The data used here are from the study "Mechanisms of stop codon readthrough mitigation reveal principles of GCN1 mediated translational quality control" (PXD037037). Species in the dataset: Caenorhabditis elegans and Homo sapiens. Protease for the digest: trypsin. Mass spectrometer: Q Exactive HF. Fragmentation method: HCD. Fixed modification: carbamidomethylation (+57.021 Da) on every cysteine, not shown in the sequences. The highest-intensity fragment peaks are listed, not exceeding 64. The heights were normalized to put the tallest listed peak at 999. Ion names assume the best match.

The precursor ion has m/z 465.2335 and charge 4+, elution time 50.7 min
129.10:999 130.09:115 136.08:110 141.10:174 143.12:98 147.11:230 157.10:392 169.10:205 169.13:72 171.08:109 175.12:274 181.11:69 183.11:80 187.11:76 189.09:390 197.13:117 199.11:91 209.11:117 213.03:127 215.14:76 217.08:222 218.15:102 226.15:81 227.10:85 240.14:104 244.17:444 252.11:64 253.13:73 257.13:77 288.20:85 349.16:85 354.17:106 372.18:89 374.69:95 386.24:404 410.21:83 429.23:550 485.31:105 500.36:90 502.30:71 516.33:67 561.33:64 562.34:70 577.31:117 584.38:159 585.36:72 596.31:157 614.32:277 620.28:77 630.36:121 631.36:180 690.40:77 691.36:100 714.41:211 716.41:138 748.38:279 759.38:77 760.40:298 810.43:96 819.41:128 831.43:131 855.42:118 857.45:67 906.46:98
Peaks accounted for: a2 129.10 | y1-NH3 130.09 | y1 147.11 | b2 157.10 | internal PNH 349.16 | y6++ 374.69 | y7++ 410.21 | y4 577.31 | y5 691.36 | y6 748.38 | y7 819.41 | y8 906.46
ID: GVAPNHFQTSAGNCLR[+0.9840]K (uncertain) / GVAPNHFQTSAGN[+0.9840]CLRK (outside chance)